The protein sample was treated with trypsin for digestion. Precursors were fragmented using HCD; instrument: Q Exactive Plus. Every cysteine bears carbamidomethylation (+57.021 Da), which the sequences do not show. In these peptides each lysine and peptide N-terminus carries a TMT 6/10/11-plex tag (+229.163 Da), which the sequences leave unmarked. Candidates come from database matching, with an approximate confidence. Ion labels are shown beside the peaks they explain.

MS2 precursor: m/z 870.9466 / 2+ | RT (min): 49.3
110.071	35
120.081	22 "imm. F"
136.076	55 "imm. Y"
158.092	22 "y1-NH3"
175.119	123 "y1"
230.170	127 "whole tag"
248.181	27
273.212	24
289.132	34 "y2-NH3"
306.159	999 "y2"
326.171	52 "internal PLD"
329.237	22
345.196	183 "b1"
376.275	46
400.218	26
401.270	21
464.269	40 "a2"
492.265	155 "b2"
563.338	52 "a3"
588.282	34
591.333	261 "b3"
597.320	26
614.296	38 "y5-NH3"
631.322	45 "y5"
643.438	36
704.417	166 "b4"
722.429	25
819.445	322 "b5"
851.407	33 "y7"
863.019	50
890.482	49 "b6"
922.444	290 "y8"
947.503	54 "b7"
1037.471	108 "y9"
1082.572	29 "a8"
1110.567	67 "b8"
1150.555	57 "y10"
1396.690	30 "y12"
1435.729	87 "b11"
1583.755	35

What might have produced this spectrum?
DFVIN[Deamidated]AGYPLDMR
Confidence: 0.99

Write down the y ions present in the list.
y1, y2, y5, y7, y8, y9, y10 and y12.

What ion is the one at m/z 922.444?
mz=922.444; ion=y8; description=the last 8 residues (AGYPLDMR), charge 1+